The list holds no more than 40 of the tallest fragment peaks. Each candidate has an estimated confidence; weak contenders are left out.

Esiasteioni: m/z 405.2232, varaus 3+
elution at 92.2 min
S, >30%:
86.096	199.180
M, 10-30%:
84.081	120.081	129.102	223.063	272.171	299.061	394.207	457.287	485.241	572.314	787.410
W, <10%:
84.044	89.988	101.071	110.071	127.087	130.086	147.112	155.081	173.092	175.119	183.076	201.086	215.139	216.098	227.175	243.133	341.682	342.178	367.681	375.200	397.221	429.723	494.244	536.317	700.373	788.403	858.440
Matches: {"LLEASQDGKPR": "99%"}
Calculated monoisotopic mass: 1212.6463 Da
Precursor error: +1.3 ppm
Matched intensity: 75%
Cleavages seen: 8 of 10
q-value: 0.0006
Measured neutral mass: 1212.648 Da
Order not fixed by the main ion series: G8-K9
Identified fragments:
imm E-H2O: 84.044
imm K-NH3: 84.081
imm L/I: 86.096
imm Q: 101.071
internal-EA-CO: 173.092
y_1: 175.119
internal-EA-H2O: 183.076
a_2: 199.180
internal-EA: 201.086
internal-LE-CO: 215.139
internal-SQ: 216.098
b_2: 227.175
internal-LE: 243.133
y_2: 272.171
y_6-H2O²⁺: 341.682
y_6-NH3²⁺: 342.178
y_7²⁺: 394.207
y_8²⁺: 429.723
y_4: 457.287
y_9-H2O²⁺: 485.241
y_9²⁺: 494.244
y_5: 572.314
y_6: 700.373
y_7: 787.410
y_8: 858.440

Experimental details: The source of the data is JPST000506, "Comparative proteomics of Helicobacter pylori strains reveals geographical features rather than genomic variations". Conditions of this sample: organism: Helicobacter pylori. For digestion, trypsin was used.